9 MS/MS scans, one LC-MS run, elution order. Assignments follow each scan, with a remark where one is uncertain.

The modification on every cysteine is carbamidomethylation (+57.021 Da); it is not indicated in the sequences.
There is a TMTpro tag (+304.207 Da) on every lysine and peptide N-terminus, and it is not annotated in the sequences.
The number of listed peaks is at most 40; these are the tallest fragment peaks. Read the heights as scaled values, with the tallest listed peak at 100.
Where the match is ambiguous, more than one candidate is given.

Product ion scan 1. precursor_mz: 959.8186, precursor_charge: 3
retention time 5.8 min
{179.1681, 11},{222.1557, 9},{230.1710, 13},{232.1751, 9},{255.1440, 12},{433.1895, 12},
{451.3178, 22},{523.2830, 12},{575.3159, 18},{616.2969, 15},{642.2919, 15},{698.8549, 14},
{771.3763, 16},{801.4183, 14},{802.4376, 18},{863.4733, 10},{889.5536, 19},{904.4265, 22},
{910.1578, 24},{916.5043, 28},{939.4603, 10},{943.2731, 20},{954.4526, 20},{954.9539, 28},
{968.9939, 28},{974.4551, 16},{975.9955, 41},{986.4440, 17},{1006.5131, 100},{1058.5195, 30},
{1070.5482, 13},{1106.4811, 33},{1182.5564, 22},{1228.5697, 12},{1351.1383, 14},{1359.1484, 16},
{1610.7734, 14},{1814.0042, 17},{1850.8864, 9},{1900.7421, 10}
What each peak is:
* 451.32 = y1
* 523.28 = b2
* 616.30 = b8-NH3(2+)
* 986.44 = b14(2+)
* 1006.51 = y15(2+)
Proposed peptide: AM(ox)EVDERPTEQYSDIGGLDK (0.60)

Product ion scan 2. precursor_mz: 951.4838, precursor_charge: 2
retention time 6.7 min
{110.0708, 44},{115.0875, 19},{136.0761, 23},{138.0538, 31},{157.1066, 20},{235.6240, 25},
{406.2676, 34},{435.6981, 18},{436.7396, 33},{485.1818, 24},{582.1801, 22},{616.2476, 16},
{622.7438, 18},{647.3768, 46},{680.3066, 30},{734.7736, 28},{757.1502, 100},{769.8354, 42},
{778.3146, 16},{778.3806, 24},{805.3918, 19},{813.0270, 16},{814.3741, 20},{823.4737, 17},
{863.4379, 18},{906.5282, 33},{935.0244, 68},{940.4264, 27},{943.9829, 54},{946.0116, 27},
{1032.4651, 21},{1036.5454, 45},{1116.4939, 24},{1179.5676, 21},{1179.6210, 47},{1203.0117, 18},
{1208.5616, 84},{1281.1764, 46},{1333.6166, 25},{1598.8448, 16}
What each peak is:
* 136.08 = imm. Y
* 157.11 = y1-H2O
* 406.27 = a1
Proposed peptide: EMGYAATEQEISLR (0.60)

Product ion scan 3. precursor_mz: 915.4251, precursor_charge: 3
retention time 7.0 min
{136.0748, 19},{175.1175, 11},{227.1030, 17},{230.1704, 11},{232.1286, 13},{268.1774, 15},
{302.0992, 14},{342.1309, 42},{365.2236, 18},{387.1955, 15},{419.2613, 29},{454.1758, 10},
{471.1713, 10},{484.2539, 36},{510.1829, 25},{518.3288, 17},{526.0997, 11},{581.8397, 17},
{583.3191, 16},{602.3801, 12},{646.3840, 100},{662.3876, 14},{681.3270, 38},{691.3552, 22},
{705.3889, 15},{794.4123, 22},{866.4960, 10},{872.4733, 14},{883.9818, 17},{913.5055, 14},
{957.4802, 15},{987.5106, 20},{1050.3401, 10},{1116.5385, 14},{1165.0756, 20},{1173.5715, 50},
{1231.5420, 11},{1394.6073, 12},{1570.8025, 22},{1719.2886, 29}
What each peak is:
* 136.07 = imm. Y
* 175.12 = y1
* 302.10 = DEG internal
* 342.13 = PED internal
* 387.20 = y3
* 419.26 = b1
* 471.17 = PEDE internal
* 484.25 = y4
* 518.33 = b2
* 646.38 = b3
* 681.33 = y6-CH4SO
* 794.41 = y7-CH4SO
* 872.47 = b5
* 957.48 = y8-CH4SO
* 987.51 = b6
* 1116.54 = b7
* 1173.57 = b8
* 1394.61 = y11-CH4SO
Proposed peptide: NVQPEDEGIYNCYIM(ox)NPPDR (0.99)
Chemical formula: C111[13C]7H179N29[15N]2O40S2
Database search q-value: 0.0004
Protein: Sodium channel regulatory subunit beta-2 (SCN2B, O60939)

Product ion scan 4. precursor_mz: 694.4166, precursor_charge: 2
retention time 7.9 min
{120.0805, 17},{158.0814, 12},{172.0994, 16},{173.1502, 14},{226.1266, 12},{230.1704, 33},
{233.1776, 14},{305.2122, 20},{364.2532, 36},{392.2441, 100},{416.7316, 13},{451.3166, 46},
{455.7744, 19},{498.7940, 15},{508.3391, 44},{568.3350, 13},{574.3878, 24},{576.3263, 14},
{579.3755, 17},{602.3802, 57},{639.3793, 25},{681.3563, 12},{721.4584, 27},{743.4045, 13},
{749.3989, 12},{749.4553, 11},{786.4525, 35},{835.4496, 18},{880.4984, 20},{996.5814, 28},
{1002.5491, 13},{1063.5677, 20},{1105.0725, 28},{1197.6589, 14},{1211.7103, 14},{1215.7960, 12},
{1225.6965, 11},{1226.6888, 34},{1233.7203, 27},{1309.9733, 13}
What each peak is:
* 120.08 = imm. F
* 305.21 = whole tag
* 364.25 = a1
* 392.24 = b1
* 451.32 = y1
* 498.79 = y6(2+)
* 508.34 = y2
* 574.39 = a3
* 602.38 = b3
* 639.38 = y3
* 721.46 = a4
* 749.46 = b4
* 786.45 = y4
* 996.58 = y6
Proposed peptide: SPLFMGK (0.99)
Chemical formula: C52[13C]14H108N10[15N]4O15S
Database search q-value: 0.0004
Protein: Alpha-1-antitrypsin (SERPINA1, P01009)

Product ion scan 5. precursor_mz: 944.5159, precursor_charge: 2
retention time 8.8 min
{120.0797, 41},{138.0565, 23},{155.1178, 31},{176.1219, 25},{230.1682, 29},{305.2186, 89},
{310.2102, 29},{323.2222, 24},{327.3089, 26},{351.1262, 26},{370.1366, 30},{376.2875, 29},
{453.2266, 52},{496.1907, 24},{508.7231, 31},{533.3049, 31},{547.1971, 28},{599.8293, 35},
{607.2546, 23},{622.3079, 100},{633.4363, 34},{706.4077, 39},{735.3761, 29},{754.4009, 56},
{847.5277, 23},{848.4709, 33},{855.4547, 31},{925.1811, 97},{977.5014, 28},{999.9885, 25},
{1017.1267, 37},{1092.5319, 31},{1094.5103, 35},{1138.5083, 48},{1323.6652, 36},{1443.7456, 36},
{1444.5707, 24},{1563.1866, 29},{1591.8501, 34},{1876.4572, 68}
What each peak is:
* 622.31 = b3
* 735.38 = b4
* 848.47 = b5
* 977.50 = b6
* 1092.53 = b7
Proposed peptide: DSDIIEDVM(ox)VK (0.90)
Chemical formula: C69[13C]14H140N14[15N]4O28S
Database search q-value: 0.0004
Protein: Endonuclease domain-containing 1 protein (ENDOD1, O94919)

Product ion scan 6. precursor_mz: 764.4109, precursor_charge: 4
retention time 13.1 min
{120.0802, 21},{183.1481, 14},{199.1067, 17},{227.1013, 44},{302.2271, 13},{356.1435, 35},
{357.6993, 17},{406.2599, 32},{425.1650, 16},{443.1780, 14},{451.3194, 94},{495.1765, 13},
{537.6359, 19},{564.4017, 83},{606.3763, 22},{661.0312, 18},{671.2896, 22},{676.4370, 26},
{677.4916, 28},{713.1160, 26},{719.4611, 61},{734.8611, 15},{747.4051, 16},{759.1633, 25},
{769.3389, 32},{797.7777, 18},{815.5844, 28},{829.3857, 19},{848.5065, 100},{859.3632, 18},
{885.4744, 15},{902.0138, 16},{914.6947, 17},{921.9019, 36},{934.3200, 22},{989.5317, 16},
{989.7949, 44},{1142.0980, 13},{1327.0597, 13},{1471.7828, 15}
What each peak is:
* 356.14 = EPE internal
* 406.26 = b1
* 443.18 = PEES internal
* 451.32 = y1
* 564.40 = y2
* 606.38 = b3
* 671.29 = PEESLD internal
* 677.49 = y3
* 719.46 = b4
* 848.51 = b5
Proposed peptide: TLSLEPEESLDVSETEGEQILK (0.90)
Chemical formula: C120[13C]14H222N26[15N]4O49
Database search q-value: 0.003
Protein: Sorting nexin-16 (SNX16, P57768)

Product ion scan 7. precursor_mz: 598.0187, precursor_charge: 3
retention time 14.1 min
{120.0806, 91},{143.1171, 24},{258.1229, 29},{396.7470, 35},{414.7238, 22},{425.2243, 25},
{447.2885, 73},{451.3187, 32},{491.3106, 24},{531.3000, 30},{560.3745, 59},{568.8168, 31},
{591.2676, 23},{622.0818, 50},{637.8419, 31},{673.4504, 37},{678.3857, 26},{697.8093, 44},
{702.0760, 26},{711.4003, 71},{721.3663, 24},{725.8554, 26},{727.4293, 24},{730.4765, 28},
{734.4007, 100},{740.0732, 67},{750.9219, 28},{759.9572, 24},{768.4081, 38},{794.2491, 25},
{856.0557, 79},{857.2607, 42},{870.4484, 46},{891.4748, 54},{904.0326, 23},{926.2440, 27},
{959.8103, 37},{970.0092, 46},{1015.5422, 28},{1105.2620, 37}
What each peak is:
* 120.08 = imm. F
* 447.29 = b2
* 531.30 = y4
* 560.37 = b3
* 673.45 = b4
* 727.43 = y6
* 730.48 = b5
Proposed peptide: AAILGFTSPVWAVR (0.90)
Chemical formula: C79[13C]7H135N19[15N]2O20
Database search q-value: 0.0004
Protein: tRNA (32-2'-O)-methyltransferase regulator THADA (THADA, Q6YHU6)

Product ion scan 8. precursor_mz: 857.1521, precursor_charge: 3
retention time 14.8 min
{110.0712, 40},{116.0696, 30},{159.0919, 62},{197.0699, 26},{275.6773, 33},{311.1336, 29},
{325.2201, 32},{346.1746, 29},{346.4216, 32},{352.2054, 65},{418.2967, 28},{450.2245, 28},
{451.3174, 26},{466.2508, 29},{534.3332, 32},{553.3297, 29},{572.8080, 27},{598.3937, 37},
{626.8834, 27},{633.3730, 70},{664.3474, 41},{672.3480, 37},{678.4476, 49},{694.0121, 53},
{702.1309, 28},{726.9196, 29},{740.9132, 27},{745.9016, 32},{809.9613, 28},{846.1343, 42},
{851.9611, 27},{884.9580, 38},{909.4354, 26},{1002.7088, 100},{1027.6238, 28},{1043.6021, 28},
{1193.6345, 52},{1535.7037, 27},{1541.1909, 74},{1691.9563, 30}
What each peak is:
* 110.07 = imm. H
* 159.09 = imm. W
* 451.32 = y1
* 598.39 = y2
* 740.91 = b10(2+)
* 809.96 = b12-H2O(2+)
Proposed peptide: NGLNVLELWHGVTYAFK (0.60)

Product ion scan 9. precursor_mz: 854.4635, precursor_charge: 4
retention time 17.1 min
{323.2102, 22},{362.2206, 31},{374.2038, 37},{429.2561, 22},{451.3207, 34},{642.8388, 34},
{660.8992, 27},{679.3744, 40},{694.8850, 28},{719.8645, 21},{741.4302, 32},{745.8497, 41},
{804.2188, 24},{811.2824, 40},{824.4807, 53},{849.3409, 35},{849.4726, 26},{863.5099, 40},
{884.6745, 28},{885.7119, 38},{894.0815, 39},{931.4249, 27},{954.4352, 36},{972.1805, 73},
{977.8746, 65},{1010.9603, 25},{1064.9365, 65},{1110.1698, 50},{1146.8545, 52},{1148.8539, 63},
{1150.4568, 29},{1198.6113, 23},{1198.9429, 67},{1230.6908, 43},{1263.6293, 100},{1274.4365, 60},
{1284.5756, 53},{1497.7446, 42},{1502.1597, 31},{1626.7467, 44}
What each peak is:
* 451.32 = y1
* 642.84 = y9(2+)
* 824.48 = b5
Proposed peptide: ASFITPVPGGVGPMTVAMLMQSTVESAK (0.60)

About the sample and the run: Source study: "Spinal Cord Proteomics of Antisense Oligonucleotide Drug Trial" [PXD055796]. The sample was sourced from Homo sapiens. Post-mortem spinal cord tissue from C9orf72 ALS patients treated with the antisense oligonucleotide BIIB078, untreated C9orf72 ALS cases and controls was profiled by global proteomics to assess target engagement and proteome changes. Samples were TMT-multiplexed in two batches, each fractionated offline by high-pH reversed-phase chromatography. The sample: run type: fraction series; material: spinal cord tissue; extract: high-pH reversed-phase peptide fraction; fraction: 49. Proteolytic enzyme: trypsin. MS instrument: Orbitrap Astral | fragmentation: HCD.